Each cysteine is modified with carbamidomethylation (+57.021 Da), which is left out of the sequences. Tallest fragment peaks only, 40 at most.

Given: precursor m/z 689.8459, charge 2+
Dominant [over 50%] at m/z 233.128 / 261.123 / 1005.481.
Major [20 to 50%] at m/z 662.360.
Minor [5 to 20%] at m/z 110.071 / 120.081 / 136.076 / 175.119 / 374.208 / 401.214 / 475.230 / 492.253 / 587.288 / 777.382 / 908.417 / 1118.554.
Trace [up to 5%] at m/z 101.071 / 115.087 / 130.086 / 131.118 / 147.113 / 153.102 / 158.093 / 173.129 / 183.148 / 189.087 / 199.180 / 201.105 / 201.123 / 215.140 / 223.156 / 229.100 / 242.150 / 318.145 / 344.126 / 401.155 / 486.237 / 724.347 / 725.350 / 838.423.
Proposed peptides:
  PYLPMDGLPGYR | confident, 99%
Molecular formula: C64H95N15O17S
Error: +1.6 ppm
Assignments: [(261.12, "b(2)"), (233.13, "a(2)"), (1005.48, "y(9)"), (662.36, "y(6)"), (136.08, "Y immonium"), (492.25, "y(4)"), (475.23, "y(4)-NH3"), (374.21, "b(3)"), (175.12, "y(1)"), (777.38, "y(7)"), (908.42, "y(8)"), (1118.55, "y(10)"), (344.13, "int PMD"), (201.11, "int PM-CO"), (318.15, "int PGY"), (229.10, "int PM"), (158.09, "y(1)-NH3")]

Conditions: Protease for the digest: trypsin. Measurements were performed with Q Exactive as the instrument. Processing: isotope clusters collapsed and converted to charge 1; other peaks left as measured.